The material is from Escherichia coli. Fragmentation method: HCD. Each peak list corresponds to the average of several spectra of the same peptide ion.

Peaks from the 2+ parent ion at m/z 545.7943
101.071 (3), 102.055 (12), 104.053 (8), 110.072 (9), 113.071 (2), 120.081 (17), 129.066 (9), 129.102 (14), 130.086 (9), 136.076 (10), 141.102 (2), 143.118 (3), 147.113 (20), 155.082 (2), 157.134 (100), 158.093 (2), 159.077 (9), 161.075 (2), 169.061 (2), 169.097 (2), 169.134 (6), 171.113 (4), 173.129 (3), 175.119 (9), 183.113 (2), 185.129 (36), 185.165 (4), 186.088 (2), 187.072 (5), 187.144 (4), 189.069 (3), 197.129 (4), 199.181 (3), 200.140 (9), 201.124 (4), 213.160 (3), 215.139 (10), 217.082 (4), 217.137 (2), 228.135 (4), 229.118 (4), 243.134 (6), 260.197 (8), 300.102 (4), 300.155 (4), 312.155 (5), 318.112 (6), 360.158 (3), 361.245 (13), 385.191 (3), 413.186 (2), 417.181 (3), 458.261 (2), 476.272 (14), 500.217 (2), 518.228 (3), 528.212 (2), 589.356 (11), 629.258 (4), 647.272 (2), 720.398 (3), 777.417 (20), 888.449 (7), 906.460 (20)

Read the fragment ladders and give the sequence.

From precursor m/z 545.7943 and charge 2+, the neutral mass comes to 1089.574 Da.

y ladder from the C-terminus, baseline water + proton = 19.018:
y1 147.113: +128.095 = K
y2 260.197: +113.084 = L/I
y3 361.245: +101.048 = T
y4 476.272: +115.027 = D
y5 589.356: +113.084 = L/I
y6 720.398: +131.042 = M
y7 777.417: +57.019 = G
y8 906.460: +129.043 = E
From the last y ion to the whole peptide (MH+): 184.12 = possibly A + L/I

That gives [gap 184.12]EGMLDTLK; these steps do not settle the rest. I and L are not distinguished.

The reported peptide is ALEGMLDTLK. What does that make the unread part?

AL weighs 184.121, for the gap of 184.12.
Peptide mass: 1089.574 Da (calculated).

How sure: 99%
Ions assigned:
* 147.113 = y1
* 260.197 = y2
* 361.245 = y3
* 476.272 = y4
* 589.356 = y5
* 720.398 = y6
* 777.417 = y7
* 906.460 = y8
* 185.129 = b2
* 129.102 = y1-H2O
* 130.086 = y1-NH3
* 458.261 = y4-H2O
* 888.449 = y8-H2O
* 157.134 = a2
* 159.077 = EG-CO internal
* 161.075 = GM-CO internal
* 169.061 = EG-H2O internal
* 187.072 = EG internal
* 187.144 = TL-CO internal
* 189.069 = GM internal
* 197.129 = TL-H2O internal
* 201.124 = LD-CO internal
* 215.139 = TL internal
* 217.082 = DT internal
* 229.118 = LD internal
* 243.134 = LE internal
* 300.102 = EGM-H2O internal
* 300.155 = LEG internal
* 318.112 = EGM internal
* 360.158 = MLD internal
* 417.181 = GMLD internal
* 102.055 = immonium E
* 104.053 = immonium M